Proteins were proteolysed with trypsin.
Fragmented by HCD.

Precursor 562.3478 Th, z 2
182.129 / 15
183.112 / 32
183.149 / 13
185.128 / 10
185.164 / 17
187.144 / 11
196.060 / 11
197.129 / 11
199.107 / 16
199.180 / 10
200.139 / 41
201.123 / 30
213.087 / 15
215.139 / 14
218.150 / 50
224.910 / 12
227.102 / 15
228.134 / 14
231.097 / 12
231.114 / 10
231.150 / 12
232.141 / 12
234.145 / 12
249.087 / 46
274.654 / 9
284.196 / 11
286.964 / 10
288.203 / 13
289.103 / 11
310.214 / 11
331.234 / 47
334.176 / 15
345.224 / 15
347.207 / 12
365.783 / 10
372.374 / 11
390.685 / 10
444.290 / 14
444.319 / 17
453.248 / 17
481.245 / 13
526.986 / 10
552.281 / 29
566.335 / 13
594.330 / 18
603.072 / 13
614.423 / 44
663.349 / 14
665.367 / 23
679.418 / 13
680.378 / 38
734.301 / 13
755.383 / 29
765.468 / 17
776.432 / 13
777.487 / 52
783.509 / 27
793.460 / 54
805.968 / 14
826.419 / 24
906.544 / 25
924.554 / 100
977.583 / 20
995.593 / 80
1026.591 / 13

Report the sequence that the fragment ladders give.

A neutral mass of 1122.681 Da follows from the precursor at m/z 562.3478 with charge 2+.

With water plus a proton (19.018) as the starting point, the y ladder from the C-terminus reads:
y2 218.150: +199.132 = a gap that may be A + K (this step gives no order)
y3 331.234: +113.084 = L/I
y4 444.319: +113.085 = L/I
y6 614.423: +170.104 = a gap that may be A + V, or G + L/I (this step gives no order)
y7 777.487: +163.064 = Y
y8 924.554: +147.067 = F
y9 995.593: +71.039 = A
How far from the last y ion to MH+? 128.10 = K

The b ions, taken from the N-terminus, build up from a proton (1.007):
b2 200.139: +199.132 = a gap that may be A + K (this step gives no order)
b3 347.207: +147.068 = F
b? 680.378: +333.171 = residues left unassigned
b? 793.460: +113.082 = L/I
b? 906.544: +113.084 = L/I
b? 977.583: +71.039 = A
From the final b ion to the full peptide (MH+, water subtracted): 128.09 = K

Combined: KAFY[gap 170.104]LLAK. These steps give only the mass of each gap. I and L are not distinguished.

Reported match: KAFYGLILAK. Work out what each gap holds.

170.104: GL, 170.106 by calculation
The whole peptide comes to 1122.680 Da, against 1122.681 measured.

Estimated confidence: 99%
Fragment ions: b2-H2O (182.13); b2-NH3 (183.11); internal-LA (185.13); b2 (200.14); y2-NH3 (201.12); y2 (218.15); internal-GLI (284.20); y3 (331.23); internal-YGL (334.18); b3 (347.21); y4 (444.32); internal-FYGL (481.25); y6 (614.42); b6-NH3 (663.35); b6 (680.38); a7 (765.47); b7-NH3 (776.43); y7 (777.49); b7 (793.46); b8 (906.54); y8 (924.55); b9 (977.58); y9 (995.59)